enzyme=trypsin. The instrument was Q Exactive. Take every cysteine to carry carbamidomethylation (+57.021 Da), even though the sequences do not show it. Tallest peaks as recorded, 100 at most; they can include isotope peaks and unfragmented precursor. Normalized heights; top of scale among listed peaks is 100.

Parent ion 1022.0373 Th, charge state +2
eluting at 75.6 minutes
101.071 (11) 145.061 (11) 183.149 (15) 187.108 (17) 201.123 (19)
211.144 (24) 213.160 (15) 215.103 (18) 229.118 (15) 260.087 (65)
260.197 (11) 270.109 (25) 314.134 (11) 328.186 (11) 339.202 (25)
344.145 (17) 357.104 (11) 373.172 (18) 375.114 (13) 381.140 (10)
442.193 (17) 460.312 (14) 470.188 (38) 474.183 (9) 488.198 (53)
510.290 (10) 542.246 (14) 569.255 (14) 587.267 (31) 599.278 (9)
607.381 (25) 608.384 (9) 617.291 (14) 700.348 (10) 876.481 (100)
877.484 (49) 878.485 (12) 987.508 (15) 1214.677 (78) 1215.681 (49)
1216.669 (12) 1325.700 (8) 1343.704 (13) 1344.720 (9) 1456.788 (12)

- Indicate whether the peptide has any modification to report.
  The answer is no.

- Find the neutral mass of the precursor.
  Applying (m/z − 1.00728) × 2 yields 2042.060 Da.

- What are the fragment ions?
  260.20 y2+, 460.31 y4+, 607.38 y5+, 876.48 y8+, 1214.68 y11+, 145.06 b2+, 260.09 b3+, 373.17 b4+, 488.20 b5+, 587.27 b6+, 700.35 b7+, 987.51 y9-NH3+, 1325.70 y12-H2O+, 470.19 b5-H2O+, 569.26 b6-H2O+, 183.15 int. PI-CO, 187.11 int. DV-CO, 201.12 int. SL, 211.14 int. PI, 213.16 int. VL, 215.10 int. DV, 229.12 int. DL, 270.11 int. PGD, 328.19 int. LDV, 339.20 int. PIQ, 344.15 int. DLD, 617.29 int. PGDFSL, 101.07 imm(Q), 608.38 y5+ isotope, 877.48 y8+ isotope, 878.49 y8+ 2nd isotope, 1215.68 y11+ isotope

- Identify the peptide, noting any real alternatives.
  SGDLDVLEPIQPGDFSLLK - 0.99

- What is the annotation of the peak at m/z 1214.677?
  At m/z 1214.677 the ion is y11+, which denotes the last 11 residues (PIQPGDFSLLK), charge 1+.

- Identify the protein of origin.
  Oligopeptide-binding protein of oligopeptide ABC transporter (Synpcc7942_1169, Q31P20), residues 265 to 283; it is shared, with other genes numbering 1.

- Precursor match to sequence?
  Compared with the calculated m/z (1022.0359), the error amounts to +1.4 ppm.